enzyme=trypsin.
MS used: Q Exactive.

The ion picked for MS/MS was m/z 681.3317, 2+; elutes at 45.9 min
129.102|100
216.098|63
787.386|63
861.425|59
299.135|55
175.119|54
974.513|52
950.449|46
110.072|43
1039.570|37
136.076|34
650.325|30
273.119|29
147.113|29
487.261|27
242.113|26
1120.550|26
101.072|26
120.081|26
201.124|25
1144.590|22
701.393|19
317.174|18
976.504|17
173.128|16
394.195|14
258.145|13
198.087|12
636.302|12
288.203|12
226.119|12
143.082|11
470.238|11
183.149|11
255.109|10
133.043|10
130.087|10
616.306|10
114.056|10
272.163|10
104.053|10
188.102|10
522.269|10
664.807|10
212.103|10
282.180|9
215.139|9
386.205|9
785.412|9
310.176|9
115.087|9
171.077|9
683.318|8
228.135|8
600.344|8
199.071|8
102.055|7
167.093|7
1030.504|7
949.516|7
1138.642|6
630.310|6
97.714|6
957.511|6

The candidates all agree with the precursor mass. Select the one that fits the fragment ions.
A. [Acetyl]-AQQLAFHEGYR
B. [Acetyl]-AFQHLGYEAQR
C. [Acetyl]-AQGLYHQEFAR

C
For the b and y ions, the match counts are 4 for A, 2 for B and 10 for C.

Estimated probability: 0.99
Marked peaks: 101.072 = Imm-Q, 102.055 = Imm-E, 110.072 = Imm-H, 114.056 = b1+, 120.081 = Imm-F, 136.076 = Imm-Y, 175.119 = y1+, 242.113 = b2+, 299.135 = b3+, 394.195 = y6++, 522.269 = y4+, 650.325 = y5+, 787.386 = y6+, 950.449 = y7+, 1120.550 = y9+
Probably mixed in: NTGIIC[Carbamidomethyl]TIGPASR, 2+, precursor 680.36. Ions: 216.098 = b2+, 273.119 = b3+, 386.205 = b4+, 487.261 = y5+, 600.344 = y6+, 701.393 = y7+, 861.425 = y8+, 974.513 = y9+